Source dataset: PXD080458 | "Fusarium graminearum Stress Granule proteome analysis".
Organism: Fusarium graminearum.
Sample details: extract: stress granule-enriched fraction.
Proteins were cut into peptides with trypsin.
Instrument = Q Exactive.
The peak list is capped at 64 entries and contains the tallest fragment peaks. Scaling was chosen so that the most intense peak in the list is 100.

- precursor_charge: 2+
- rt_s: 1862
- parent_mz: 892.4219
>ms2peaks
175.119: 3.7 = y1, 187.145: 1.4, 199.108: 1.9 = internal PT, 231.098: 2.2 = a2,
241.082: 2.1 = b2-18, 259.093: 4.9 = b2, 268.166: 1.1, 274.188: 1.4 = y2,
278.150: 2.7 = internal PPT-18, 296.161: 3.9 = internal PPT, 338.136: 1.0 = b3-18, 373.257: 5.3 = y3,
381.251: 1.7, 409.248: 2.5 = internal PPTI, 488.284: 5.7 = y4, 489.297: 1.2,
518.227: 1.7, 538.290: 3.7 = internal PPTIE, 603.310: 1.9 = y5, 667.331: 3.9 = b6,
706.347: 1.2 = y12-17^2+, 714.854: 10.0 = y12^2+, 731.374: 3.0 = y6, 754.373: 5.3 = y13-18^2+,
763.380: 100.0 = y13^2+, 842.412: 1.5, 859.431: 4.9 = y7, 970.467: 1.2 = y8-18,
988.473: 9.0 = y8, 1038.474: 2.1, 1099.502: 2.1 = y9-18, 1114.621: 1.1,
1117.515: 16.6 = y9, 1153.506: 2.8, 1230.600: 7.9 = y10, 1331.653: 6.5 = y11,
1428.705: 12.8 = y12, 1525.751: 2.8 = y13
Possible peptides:
- EEPPTIEEQQDDVVR	99%
Mods: none
Precursor error: +1.2 ppm
Explained intensity: 94%
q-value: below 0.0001
Measured neutral mass: 1782.829 Da